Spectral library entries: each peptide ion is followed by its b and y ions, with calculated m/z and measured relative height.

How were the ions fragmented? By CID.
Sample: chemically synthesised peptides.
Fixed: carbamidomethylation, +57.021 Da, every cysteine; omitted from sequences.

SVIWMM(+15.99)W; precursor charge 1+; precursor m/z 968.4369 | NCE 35
300.192	30	b3
352.133	200	y2
483.173	400	y3
486.271	110	b4
617.312	280	b5
669.252	829	y4
764.347	939	b6
782.336	999	y5
881.405	10	y6

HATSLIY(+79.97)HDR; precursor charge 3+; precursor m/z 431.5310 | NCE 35
175.119	350	y1
199.095	60	b4^2
209.103	360	b2
214.106	180	y3^2
255.637	20	b5^2
290.146	210	y2
310.151	60	b3
312.179	30	b6^2
335.621	430	y4^2
392.163	490	y5^2
397.183	160	b4
427.205	120	y3
448.705	150	y6^2
492.221	579	y7^2
502.223	60	b8^2
510.267	759	b5
542.745	849	y8^2
559.737	360	b9^2
578.263	609	y9^2
623.351	350	b6
670.234	999	y4
783.319	210	y5
866.381	70	b7
896.403	30	y6
983.435	10	y7

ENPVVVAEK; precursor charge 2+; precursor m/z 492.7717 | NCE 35
147.113	30	y1
244.093	190	b2
276.155	60	y2
322.703	30	y6^2
347.193	569	y3
371.229	669	y7^2
428.250	40	y8^2
440.214	30	b4
446.261	999	y4
539.282	20	b5
545.329	470	y5
644.398	40	y6
709.388	10	b7
741.451	629	y7
838.430	20	b8

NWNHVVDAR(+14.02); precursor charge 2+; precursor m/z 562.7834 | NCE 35
189.135	30	y1
260.172	869	y2
287.171	110	y5^2
301.130	70	b2
355.701	20	y6^2
375.199	30	y3
412.722	90	y7^2
415.172	20	b3
474.267	100	y4
505.762	60	y8^2
552.231	50	b4
573.336	100	y5
651.300	130	b5
710.394	160	y6
750.368	40	b6
824.437	130	y7
865.395	999	b7
936.432	20	b8

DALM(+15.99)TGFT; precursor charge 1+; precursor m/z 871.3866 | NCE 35
300.155	17	b3
425.203	17	y4
447.191	119	b4
548.238	85	b5
572.238	119	y5
605.260	135	b6
685.323	102	y6
752.328	999	b7

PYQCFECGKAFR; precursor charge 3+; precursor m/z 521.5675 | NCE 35
175.119	22	y1
261.123	187	b2
289.674	22	y5^2
322.187	33	y2
369.689	220	y6^2
389.182	110	b3
393.224	121	y3
434.211	55	y7^2
507.745	154	y8^2
549.213	44	b4
578.341	110	y5
587.760	593	y9^2
651.790	999	y10^2
696.281	33	b5
733.321	922	y11^2
738.372	121	y6
825.324	55	b6
867.414	44	y7
1014.483	33	y8
1174.513	22	y9

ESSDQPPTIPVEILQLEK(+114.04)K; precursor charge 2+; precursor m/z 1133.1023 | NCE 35
389.251	40	y2
518.293	40	y3
547.199	30	b5
631.377	40	y4
655.888	20	y10^2
741.305	10	b7
759.436	40	y5
762.953	20	y12^2
811.480	20	y13^2
842.353	20	b8
860.006	979	y14^2
872.520	70	y6
924.035	50	y15^2
955.437	170	b9
981.549	10	y16^2
985.604	50	y7
1025.065	20	y17^2
1060.050	30	b18^2
1068.581	20	y18^2
1114.647	140	y8
1310.768	999	y10
1393.685	20	b13
1423.852	100	y11
1506.769	10	b14
1524.900	20	y12
1621.952	100	y13
1719.005	210	y14
1747.911	20	b16
1876.954	10	b17

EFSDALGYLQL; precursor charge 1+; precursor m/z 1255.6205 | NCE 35
536.308	20	y4
550.214	20	b5
593.329	120	y5
663.298	160	b6
706.413	180	y6
720.320	180	b7
777.451	90	y7
883.383	779	b8
892.477	50	y8
979.509	50	y9
996.467	999	b9
1124.526	939	b10

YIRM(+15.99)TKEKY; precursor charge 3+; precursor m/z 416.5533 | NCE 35
182.081	89	y1
277.155	54	b2
310.176	54	y2
405.221	250	b6^2
408.202	36	y6^2
469.742	54	b7^2
486.253	107	y7^2
533.789	375	b8^2
542.795	999	y8^2
681.339	18	b5
809.434	36	b6

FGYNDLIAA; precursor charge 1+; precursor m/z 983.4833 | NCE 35
482.203	50	b4
597.230	100	b5
616.330	20	y6
710.314	250	b6
779.393	30	y7
823.398	999	b7
836.415	20	y8
894.436	669	b8